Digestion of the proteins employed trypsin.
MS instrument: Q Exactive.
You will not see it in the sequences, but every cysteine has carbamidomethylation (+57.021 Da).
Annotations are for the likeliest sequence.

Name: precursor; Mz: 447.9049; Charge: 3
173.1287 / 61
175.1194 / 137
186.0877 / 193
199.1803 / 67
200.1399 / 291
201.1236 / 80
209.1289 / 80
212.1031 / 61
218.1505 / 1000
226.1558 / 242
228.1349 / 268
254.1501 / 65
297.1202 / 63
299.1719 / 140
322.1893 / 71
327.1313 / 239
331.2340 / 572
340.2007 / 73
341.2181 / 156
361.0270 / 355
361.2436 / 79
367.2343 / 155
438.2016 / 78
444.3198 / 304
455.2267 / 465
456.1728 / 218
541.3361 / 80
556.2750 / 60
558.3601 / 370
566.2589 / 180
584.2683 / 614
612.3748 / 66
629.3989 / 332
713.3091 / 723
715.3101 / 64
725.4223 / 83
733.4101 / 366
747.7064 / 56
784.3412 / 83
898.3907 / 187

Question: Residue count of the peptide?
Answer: The peptide has 12 residues.

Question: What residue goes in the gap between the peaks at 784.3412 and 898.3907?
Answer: Spacing 114.0495 -> asparagine (N), residue mass 114.0429.

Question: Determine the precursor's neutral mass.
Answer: The value is 1340.693 Da, the product of (m/z − 1.00728) and 3.

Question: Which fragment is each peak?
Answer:
* 218.15 = y2 +AK
* 331.23 = y3 +I
* 444.32 = y4 +L
* 558.36 = y5 +N
* 629.40 = y6 +A
* 226.16 = b2 +KP
* 340.20 = b3 +N
* 455.23 = b4 +D
* 584.27 = b5 +E
* 713.31 = b6 +E
* 784.34 = b7 +A
* 898.39 = b8 +N
* 200.14 = y2-H2O
* 201.12 = y2-NH3
* 541.34 = y5-NH3
* 612.37 = y6-NH3
* 209.13 = b2-NH3
* 322.19 = b3-H2O
* 438.20 = b4-NH3
* 566.26 = b5-H2O
* 556.28 = a5
* 186.09 = int AN
* 212.10 = int PN
* 228.13 = int NL
* 299.17 = int ANL
* 327.13 = int PND
* 341.22 = int NLI
* 456.17 = int PNDE

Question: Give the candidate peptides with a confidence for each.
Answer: KPNDEEANLIAK
P(correct): 99%

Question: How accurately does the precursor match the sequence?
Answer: The calculated m/z is 447.9051, so the error is -0.5 ppm.

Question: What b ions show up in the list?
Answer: b2, b3, b4, b5, b6, b7 and b8.

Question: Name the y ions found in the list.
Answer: y2, y3, y4, y5 and y6.